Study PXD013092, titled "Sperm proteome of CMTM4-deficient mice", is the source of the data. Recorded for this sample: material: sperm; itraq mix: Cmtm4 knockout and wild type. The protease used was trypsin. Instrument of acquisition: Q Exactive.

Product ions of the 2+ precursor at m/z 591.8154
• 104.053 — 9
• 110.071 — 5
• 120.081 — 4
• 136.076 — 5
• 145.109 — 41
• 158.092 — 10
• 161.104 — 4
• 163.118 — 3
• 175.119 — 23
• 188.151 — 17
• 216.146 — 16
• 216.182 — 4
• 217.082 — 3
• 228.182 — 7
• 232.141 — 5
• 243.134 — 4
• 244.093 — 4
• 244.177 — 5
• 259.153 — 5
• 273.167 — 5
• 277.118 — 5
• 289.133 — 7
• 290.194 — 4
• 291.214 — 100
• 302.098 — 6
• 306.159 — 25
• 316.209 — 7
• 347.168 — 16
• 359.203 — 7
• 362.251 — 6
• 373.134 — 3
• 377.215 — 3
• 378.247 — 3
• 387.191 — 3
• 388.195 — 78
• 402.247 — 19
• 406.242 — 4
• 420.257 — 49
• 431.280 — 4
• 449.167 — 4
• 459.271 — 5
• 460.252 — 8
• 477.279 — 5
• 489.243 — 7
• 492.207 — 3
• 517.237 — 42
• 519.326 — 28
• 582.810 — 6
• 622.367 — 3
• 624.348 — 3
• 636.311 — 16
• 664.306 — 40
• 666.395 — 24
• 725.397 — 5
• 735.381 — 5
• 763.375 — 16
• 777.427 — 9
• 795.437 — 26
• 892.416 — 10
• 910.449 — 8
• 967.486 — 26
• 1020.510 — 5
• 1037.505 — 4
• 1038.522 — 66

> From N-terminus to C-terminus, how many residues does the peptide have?
Length: 8 residues.

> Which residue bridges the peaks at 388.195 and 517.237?
The peaks are 129.042 apart, matching glutamate (E) with residue mass 129.043.

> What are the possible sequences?
(+144.10)-AGDEFVEK(+144.10)
Probability: 99%

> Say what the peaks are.
291.214 y1, 420.257 y2, 519.326 y3, 666.395 y4, 795.437 y5, 967.486 y7, 216.146 b1, 273.167 b2, 388.195 b3, 517.237 b4, 664.306 b5, 763.375 b6, 892.416 b7, 402.247 y2-H2O, 777.427 y5-H2O, 188.151 a1, 489.243 a4, 636.311 a5, 735.381 a6, 582.810 precursor-H2O^2, 277.118 int EF, 302.098 int GDE, 449.167 int GDEF, 120.081 imm(F), 145.109 intact tag

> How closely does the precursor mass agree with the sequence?
Using the theoretical m/z of 591.8159, one obtains an error of -0.8 ppm.